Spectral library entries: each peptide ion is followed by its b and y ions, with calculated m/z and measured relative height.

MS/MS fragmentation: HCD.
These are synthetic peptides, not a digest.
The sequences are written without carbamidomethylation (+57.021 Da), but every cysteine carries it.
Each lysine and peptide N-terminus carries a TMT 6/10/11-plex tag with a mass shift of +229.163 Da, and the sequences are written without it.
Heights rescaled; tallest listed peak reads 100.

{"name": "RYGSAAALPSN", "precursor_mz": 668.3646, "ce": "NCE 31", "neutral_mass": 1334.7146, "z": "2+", "mz_array": [133.061, 220.093, 317.146, 382.716, 386.271, 418.235, 430.230, 453.753, 510.295, 558.822, 602.338, 764.425, 835.462, 906.500, 1019.584, 1203.668], "intensity_array": [3.0, 10.0, 59.0, 1.0, 2.0, 5.0, 5.0, 31.0, 51.0, 9.0, 12.0, 2.0, 6.0, 39.0, 100.0, 2.0], "label": ["y1", "y2", "y3", "b5^2", "b1", "b6^2", "y4", "b7^2", "b8^2", "b9^2", "b10^2", "b5", "b6", "b7", "b8", "b10"]}

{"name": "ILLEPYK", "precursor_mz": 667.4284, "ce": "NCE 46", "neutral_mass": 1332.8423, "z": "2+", "mz_array": [343.254, 376.276, 383.221, 456.338, 539.339, 569.422, 636.392, 698.465, 765.434, 795.518, 878.518, 991.603], "intensity_array": [100.0, 51.0, 2.0, 85.0, 16.0, 28.0, 58.0, 14.0, 6.0, 2.0, 3.0, 2.0], "label": ["b1", "y1", "y4^2", "b2", "y2", "b3", "y3", "b4", "y4", "b5", "y5", "y6"]}

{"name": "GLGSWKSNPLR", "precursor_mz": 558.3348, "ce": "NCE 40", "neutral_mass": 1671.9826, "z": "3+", "mz_array": [175.119, 193.132, 287.192, 288.203, 385.256, 400.276, 457.297, 472.298, 499.299, 544.329, 565.338, 586.331, 587.853, 608.854, 637.364, 644.874, 693.401, 693.906, 730.409, 749.943, 1216.700, 1273.721, 1288.741], "intensity_array": [100.0, 1.0, 20.0, 7.0, 17.0, 14.0, 15.0, 2.0, 6.0, 60.0, 5.0, 13.0, 26.0, 5.0, 14.0, 84.0, 10.0, 13.0, 12.0, 21.0, 2.0, 4.0, 6.0], "label": ["y1", "y3^2", "b1", "y2", "y3", "b2", "b3", "y6^2", "y4", "b4", "y7^2", "y5", "b7^2", "y8^2", "y9^2", "b8^2", "b9^2", "y10^2", "b5", "b10^2", "y8", "y9", "b8"]}